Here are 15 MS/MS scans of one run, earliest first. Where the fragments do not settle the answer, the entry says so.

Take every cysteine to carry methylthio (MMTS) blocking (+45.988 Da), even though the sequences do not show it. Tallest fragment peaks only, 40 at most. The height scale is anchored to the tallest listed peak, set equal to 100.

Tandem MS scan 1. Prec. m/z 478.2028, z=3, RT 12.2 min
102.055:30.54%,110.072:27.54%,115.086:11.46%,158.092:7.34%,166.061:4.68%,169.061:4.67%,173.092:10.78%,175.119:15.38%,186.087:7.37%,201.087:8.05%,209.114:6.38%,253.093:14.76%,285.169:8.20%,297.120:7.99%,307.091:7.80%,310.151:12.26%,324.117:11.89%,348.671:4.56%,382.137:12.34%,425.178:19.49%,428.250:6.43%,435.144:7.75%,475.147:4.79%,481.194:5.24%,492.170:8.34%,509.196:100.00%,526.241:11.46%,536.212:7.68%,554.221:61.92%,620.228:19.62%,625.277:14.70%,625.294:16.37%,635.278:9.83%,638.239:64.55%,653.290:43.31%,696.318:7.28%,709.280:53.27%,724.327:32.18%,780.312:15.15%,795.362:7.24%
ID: TAHDEVAAEGQCR
Conf.: almost certain
Runners-up: none
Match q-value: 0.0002
Peak identities:
- E immonium, 102.06
- H immonium, 110.07
- y1-NH3, 158.09
- b2, 173.09
- y1, 175.12
- internal-GQ, 186.09
- internal-AE, 201.09
- internal-HD, 253.09
- y2-NH3, 307.09
- b3, 310.15
- y2, 324.12
- internal-HDE, 382.14
- b4, 425.18
- y3-NH3, 435.14
- y4-NH3, 492.17
- y4, 509.20
- b5-H2O, 536.21
- b5, 554.22
- y5-H2O, 620.23
- a6, 625.29
- b6-H2O, 635.28
- y5, 638.24
- b6, 653.29
- y6, 709.28
- b7, 724.33
- y7, 780.31
- b8, 795.36

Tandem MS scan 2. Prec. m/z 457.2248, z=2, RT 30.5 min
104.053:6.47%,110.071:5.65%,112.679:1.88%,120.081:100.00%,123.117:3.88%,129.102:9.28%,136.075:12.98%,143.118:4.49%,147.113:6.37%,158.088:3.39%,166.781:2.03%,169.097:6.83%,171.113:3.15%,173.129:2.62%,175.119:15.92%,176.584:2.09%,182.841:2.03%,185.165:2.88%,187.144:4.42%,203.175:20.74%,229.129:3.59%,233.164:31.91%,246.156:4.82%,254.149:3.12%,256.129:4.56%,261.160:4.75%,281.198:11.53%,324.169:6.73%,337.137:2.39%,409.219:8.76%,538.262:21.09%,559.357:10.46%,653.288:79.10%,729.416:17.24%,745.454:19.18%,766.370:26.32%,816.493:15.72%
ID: FLDEYAR
Conf.: almost certain
Runners-up: none
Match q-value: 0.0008
Peak identities:
- F immonium, 120.08
- Y immonium, 136.08
- y1, 175.12
- y2-NH3, 229.13
- a2, 233.16
- y2, 246.16
- b2, 261.16
- y3, 409.22
- y4, 538.26
- y5, 653.29
- y6, 766.37

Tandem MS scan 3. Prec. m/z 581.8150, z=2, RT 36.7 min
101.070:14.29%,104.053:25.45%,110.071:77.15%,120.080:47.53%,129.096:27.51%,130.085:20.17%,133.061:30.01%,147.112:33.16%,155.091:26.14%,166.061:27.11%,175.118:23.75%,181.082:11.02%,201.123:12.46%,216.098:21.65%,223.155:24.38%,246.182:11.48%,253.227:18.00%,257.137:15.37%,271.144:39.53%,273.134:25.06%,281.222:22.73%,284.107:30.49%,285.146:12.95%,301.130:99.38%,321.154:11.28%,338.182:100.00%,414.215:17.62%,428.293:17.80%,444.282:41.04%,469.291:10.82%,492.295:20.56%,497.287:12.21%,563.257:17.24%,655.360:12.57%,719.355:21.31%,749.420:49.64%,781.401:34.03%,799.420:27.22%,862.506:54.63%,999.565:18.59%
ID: YHITGFPTVK
Conf.: almost certain
Runners-up: none
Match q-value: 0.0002
Peak identities:
- H immonium, 110.07
- F immonium, 120.08
- y1-NH3, 130.09
- y1, 147.11
- internal-TV, 201.12
- y2, 246.18
- a2, 273.13
- b2, 301.13
- b3, 414.22
- y4, 444.28
- b6, 719.36
- y7, 749.42
- y8, 862.51
- y9, 999.57

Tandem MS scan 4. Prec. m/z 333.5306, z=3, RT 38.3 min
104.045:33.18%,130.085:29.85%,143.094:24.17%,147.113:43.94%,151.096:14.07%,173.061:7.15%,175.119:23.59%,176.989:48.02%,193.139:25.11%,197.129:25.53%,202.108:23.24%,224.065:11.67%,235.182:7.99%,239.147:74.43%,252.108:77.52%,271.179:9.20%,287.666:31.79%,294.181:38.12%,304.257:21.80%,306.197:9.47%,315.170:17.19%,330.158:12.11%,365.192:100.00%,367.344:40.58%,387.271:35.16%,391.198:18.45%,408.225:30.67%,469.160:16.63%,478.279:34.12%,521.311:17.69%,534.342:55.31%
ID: NHLLLNFK
Conf.: almost certain
Runners-up: none
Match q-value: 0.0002
Peak identities:
- y1-NH3, 130.09
- y1, 147.11
- b2, 252.11
- b5-NH3^2+, 287.67
- y2, 294.18
- b3, 365.19
- y3-NH3, 391.20
- y3, 408.23
- b4, 478.28
- y4, 521.31

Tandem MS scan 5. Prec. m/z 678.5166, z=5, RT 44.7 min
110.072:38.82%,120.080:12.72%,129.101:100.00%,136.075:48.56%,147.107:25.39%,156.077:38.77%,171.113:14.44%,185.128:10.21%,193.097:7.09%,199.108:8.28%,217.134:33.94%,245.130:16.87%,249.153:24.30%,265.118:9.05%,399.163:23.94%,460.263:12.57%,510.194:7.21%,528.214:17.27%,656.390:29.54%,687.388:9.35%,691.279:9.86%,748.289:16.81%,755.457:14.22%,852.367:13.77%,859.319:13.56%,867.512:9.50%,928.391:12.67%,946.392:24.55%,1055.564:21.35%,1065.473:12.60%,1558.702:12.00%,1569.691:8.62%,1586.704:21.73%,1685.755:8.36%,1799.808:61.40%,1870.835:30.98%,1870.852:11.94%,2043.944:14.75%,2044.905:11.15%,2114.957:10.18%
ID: SKPFPWGDGNHSLFHNSHVNALPTGYEGGEH
Conf.: about even
Runners-up: none
Peak identities:
- H immonium, 110.07
- F immonium, 120.08
- Y immonium, 136.08
- y1, 156.08
- b2-NH3, 199.11
- y4, 399.16
- b4, 460.26
- y5-H2O, 510.19
- y5, 528.21
- y6, 691.28
- y7, 748.29
- y9-H2O, 928.39
- y9, 946.39

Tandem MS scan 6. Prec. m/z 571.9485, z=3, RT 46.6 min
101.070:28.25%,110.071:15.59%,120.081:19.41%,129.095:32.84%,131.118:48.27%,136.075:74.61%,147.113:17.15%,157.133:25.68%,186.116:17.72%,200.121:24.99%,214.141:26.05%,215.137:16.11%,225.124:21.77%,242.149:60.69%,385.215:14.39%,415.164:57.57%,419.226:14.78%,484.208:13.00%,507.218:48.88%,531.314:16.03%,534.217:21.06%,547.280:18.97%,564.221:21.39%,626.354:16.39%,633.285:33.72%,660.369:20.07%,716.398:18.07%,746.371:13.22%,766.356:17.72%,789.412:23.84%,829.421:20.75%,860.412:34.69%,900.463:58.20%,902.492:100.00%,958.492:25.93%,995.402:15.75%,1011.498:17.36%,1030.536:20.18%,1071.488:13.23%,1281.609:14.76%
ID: LQAQQDAVNIVCHTK
Conf.: highly likely
Runners-up: none
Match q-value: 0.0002
Peak identities:
- Q immonium, 101.07
- H immonium, 110.07
- y1, 147.11
- b2-NH3, 225.12
- b2, 242.15
- y3, 385.22
- y4, 534.22
- y5, 633.29
- y6, 746.37
- y7, 860.41
Likely also present: IQLELQTGNK (2+, m/z 572.32): y4 419.23, y5 547.28, y6 660.37, y7 789.41, y8 902.49

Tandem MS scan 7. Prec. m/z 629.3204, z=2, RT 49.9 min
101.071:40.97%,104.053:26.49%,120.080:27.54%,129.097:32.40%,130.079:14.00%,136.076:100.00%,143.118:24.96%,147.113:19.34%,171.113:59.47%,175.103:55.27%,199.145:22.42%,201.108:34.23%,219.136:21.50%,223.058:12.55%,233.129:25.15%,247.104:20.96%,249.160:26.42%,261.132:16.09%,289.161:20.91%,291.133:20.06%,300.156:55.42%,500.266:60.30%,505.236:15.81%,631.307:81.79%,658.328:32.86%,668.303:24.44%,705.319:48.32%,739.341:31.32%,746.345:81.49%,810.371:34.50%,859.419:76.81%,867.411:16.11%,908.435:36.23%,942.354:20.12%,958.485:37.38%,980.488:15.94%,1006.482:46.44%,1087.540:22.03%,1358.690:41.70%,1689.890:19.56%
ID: VAEVLDMPPMR
Conf.: almost certain
Runners-up: none
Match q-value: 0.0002
Peak identities:
- M immonium, 104.05
- a2, 143.12
- b2, 171.11
- b3, 300.16
- y4, 500.27
- y5, 631.31
- y7, 859.42
- y8, 958.49
- y9, 1087.54
Likely also present: SDGLQQGYQVAAYTDNR (3+, m/z 629.29): y2 289.16, y4 505.24, y5 668.30, y6 739.34, y7 810.37

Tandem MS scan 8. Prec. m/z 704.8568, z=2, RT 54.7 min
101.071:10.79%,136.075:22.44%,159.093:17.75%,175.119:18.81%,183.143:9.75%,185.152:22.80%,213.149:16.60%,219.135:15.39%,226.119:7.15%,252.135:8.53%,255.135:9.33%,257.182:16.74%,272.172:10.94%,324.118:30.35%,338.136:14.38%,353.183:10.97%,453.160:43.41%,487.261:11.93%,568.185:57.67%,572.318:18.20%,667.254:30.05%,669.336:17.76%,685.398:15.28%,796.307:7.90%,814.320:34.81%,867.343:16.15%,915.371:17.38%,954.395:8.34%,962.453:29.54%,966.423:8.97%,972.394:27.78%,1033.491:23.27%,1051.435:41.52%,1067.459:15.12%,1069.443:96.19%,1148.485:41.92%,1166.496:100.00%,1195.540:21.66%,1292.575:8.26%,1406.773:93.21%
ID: VLYACQLTAQPR
Conf.: highly likely
Runners-up: none
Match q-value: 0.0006
Peak identities:
- Q immonium, 101.07
- Y immonium, 136.08
- y1, 175.12
- y2, 272.17
- y5, 572.32
- y6, 685.40
- y8, 962.45
- y9, 1033.49

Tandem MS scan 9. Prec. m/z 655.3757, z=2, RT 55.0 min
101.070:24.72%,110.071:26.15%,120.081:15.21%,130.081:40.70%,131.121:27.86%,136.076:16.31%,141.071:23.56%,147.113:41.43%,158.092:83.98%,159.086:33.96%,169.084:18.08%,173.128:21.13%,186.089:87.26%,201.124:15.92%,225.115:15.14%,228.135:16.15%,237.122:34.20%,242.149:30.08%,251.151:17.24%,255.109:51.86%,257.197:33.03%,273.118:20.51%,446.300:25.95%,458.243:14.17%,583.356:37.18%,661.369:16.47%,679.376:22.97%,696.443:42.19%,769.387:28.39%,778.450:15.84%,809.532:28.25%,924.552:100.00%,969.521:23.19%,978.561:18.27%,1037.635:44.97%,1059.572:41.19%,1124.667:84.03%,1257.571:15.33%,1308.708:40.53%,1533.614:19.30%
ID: NASIDILHSIVK
Conf.: almost certain
Runners-up: none
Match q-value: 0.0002
Peak identities:
- H immonium, 110.07
- y1, 147.11
- a2, 158.09
- internal-SI-CO, 173.13
- b2, 186.09
- internal-SI, 201.12
- internal-LH, 251.15
- b3-H2O, 255.11
- b3, 273.12
- y4, 446.30
- y5, 583.36
- y6, 696.44
- y7, 809.53
- y8, 924.55
- y9, 1037.64
- y10, 1124.67

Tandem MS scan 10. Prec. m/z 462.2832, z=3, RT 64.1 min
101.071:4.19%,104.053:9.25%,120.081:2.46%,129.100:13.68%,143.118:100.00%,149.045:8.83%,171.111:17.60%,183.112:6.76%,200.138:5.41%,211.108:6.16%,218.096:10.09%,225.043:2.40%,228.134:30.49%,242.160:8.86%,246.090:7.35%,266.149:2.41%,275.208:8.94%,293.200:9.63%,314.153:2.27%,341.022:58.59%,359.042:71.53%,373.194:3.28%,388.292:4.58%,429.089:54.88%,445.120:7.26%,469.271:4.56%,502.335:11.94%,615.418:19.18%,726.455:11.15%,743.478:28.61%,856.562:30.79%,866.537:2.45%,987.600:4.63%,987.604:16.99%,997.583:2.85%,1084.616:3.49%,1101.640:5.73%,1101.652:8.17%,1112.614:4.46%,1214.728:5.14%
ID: GILNMLQINIKK
Conf.: almost certain
Runners-up: none
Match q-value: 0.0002
Peak identities:
- Q immonium, 101.07
- M immonium, 104.05
- a2, 143.12
- b2, 171.11
- internal-LN-CO, 200.14
- internal-NM-CO, 218.10
- internal-LN, 228.13
- internal-NM, 246.09
- y2, 275.21
- y3, 388.29
- y4, 502.34
- y5, 615.42
- y6-NH3, 726.46
- y6, 743.48
- y7, 856.56
- y8, 987.60
- y9-NH3, 1084.62
- y9, 1101.64
- y10, 1214.73

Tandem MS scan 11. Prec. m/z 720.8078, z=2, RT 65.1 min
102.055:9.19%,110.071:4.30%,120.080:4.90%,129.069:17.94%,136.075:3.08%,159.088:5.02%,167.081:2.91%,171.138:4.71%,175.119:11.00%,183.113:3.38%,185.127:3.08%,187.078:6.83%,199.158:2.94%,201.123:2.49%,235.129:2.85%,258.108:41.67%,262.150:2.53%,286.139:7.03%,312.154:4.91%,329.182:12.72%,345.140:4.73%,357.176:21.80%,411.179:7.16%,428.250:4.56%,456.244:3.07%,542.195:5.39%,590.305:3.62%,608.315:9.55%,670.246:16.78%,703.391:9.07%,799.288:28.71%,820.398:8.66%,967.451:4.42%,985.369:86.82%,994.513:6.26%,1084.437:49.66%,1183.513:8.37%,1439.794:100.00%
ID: AGEVVWEQMCSR
Conf.: almost certain
Runners-up: none
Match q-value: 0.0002
Peak identities:
- E immonium, 102.06
- y1, 175.12
- b3, 258.11
- y2, 262.15
- internal-GEV, 286.14
- a4, 329.18
- b4, 357.18
- a5, 428.25
- b5, 456.24
- y5, 670.25
- y6, 799.29
- y7, 985.37
- y8, 1084.44
- y9, 1183.51

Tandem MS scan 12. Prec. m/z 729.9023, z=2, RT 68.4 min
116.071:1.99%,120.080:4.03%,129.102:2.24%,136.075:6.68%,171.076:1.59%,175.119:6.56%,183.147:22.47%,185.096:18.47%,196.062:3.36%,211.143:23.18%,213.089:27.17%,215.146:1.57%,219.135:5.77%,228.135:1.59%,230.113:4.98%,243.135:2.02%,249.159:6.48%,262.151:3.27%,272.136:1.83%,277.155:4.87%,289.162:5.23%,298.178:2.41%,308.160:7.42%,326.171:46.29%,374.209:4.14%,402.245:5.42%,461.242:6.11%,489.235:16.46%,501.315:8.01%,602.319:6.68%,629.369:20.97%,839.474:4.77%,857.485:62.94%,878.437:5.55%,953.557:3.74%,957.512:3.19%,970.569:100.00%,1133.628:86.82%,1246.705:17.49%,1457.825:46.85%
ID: DPLYLEVQVLNR
Conf.: almost certain
Runners-up: none
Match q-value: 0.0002
Peak identities:
- Y immonium, 136.08
- y1, 175.12
- internal-PL-CO, 183.15
- internal-PL, 211.14
- b2, 213.09
- internal-VQ, 228.14
- internal-LE, 243.14
- internal-LY-CO, 249.16
- y2-NH3, 272.14
- internal-LY, 277.16
- y2, 289.16
- a3, 298.18
- b3-H2O, 308.16
- b3, 326.17
- internal-PLY, 374.21
- y3, 402.25
- a4, 461.24
- b4, 489.24
- y4, 501.32
- b5, 602.32
- y5, 629.37
- y7-H2O, 839.47
- y7, 857.49
- y8, 970.57
- y9, 1133.63
- y10, 1246.71

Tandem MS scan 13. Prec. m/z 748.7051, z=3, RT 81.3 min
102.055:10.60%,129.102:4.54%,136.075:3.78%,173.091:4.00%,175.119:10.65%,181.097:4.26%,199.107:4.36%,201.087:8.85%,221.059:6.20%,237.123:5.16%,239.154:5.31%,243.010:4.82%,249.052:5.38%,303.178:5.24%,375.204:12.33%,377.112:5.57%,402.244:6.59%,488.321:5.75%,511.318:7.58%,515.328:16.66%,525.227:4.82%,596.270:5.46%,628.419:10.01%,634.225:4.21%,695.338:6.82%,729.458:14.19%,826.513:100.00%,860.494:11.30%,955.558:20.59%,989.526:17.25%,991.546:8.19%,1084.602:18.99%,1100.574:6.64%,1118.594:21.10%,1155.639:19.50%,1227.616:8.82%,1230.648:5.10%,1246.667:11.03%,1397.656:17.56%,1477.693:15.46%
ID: EGGLGEAVCGAVAEEPTILVQR
Conf.: highly likely
Runners-up: none
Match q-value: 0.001
Peak identities:
- a1, 102.06
- internal-EA-CO, 173.09
- y1, 175.12
- internal-PT-H2O, 181.10
- internal-PT, 199.11
- internal-EA, 201.09
- y2, 303.18
- y3, 402.24
- y4, 515.33
- b6-H2O, 525.23
- b7-H2O, 596.27
- y5, 628.42
- b8-H2O, 695.34
- y6, 729.46
- y7, 826.51
- y8, 955.56
- y9, 1084.60
- y10, 1155.64

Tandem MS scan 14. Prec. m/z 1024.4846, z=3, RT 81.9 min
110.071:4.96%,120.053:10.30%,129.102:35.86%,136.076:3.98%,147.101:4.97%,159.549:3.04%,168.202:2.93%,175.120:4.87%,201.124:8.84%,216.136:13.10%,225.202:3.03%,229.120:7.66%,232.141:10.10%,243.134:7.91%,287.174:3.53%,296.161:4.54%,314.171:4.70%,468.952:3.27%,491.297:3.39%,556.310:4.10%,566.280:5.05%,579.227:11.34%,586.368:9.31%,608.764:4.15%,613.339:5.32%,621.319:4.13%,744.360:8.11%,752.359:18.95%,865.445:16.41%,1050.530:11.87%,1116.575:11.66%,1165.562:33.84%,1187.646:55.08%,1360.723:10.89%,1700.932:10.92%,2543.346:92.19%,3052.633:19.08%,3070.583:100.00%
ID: VEEDNVNFHFITFTNVDGQLYELDGR
Conf.: highly likely
Runners-up: none
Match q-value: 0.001
Peak identities:
- H immonium, 110.07
- Y immonium, 136.08
- y1, 175.12
- a2, 201.12
- b2, 229.12
- y2, 232.14
- y6, 752.36
- y7, 865.45
- y9, 1050.53
- y10, 1165.56
Likely also present: ELASKPDVDGFLVGGASLKPEFIDIINAR (3+, m/z 1024.55): b2 243.13, b3 314.17, y5 586.37, y10 1187.65, y16 1700.93

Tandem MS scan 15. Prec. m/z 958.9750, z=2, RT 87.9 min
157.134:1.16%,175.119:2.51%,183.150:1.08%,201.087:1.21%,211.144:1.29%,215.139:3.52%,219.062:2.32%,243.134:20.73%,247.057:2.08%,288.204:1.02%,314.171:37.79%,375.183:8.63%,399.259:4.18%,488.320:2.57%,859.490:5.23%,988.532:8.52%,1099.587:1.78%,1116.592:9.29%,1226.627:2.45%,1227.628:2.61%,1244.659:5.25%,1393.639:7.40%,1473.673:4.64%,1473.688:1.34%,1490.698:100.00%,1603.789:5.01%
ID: LEALPCQQEEELLSLR
Conf.: almost certain
Runners-up: none
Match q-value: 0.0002
Peak identities:
- y1, 175.12
- internal-LP-CO, 183.15
- internal-EA, 201.09
- internal-LP, 211.14
- a2, 215.14
- internal-PC-CO, 219.06
- b2, 243.13
- internal-PC, 247.06
- y2, 288.20
- b3, 314.17
- y4, 488.32
- y7, 859.49
- y8, 988.53
- y9, 1116.59
- y10-H2O, 1226.63
- y10-NH3, 1227.63
- y10, 1244.66
- y11, 1393.64
- y12-NH3, 1473.67
- y12, 1490.70
- y13, 1603.79

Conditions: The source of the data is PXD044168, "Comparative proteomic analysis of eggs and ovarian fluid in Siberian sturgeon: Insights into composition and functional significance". The analysed material came from Acipenser baerii. Comparative proteomic study of eggs and ovarian fluid collected from the same five hormonally stimulated Siberian sturgeon females in the spawning season. The aim was to characterise the protein composition of both materials and identify differentially abundant proteins and their functions. Peptides were produced with trypsin as the protease. The instrument used was Orbitrap Exploris 480.